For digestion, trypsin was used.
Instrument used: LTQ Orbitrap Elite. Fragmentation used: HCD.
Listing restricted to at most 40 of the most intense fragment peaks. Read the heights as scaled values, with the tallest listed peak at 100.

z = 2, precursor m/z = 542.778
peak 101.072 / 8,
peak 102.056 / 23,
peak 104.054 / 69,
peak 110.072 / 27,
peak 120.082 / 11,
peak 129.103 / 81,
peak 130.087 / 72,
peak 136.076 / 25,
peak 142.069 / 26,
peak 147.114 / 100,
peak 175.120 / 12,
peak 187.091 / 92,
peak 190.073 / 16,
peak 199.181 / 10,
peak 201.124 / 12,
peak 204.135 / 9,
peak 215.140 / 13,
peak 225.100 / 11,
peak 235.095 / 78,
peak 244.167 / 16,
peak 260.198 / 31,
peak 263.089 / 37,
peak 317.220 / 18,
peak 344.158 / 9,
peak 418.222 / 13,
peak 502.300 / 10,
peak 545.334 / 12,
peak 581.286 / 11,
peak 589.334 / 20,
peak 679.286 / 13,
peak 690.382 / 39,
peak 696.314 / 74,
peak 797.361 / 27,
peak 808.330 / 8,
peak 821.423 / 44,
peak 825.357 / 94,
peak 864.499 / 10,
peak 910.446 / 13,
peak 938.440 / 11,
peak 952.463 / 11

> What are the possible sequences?
RFNYDEIK [0.99]

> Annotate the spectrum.
imm E = 102.06 | imm F = 120.08 | y1-18 = 129.10 | y1-17 = 130.09 | imm Y = 136.08 | y1 = 147.11 | y2 = 260.20 | b3 = 418.22 | b4 = 581.29 | b5-17 = 679.29 | b5 = 696.31 | a6 = 797.36 | b6-17 = 808.33 | b6 = 825.36 | a7 = 910.45 | b7 = 938.44
Probable co-eluting peptide: MMMTSGQAVK (2+), giving b2 = 263.09 | y3 = 317.22 | y5 = 502.30 | y6 = 589.33 | y7 = 690.38 | y8 = 821.42 | y9 = 952.46